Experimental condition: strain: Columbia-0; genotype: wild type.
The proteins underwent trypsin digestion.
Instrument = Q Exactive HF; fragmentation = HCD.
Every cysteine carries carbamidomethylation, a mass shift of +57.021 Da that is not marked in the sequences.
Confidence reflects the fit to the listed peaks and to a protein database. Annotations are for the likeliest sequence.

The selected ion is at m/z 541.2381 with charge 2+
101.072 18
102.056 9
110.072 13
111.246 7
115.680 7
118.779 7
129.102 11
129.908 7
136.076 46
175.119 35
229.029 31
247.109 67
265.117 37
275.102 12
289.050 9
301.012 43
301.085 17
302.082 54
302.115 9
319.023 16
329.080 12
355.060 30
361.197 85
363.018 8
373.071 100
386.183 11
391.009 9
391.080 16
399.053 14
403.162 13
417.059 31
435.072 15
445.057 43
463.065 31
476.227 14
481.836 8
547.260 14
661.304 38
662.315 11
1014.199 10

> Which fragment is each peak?
y1 +R (175.119) | y2 +W (361.197) | y3 +D (476.227) | y4 +A (547.260) | y5 +N (661.304) | y6-H2O^2 (386.183) | b2-H2O (275.102) | b3-H2O (403.162) | a1 (102.056) | a2 (265.117) | Q immonium (101.072) | Y immonium (136.076)

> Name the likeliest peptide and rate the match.
EYQNADWR
Reliability: 0.99

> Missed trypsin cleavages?
It has none.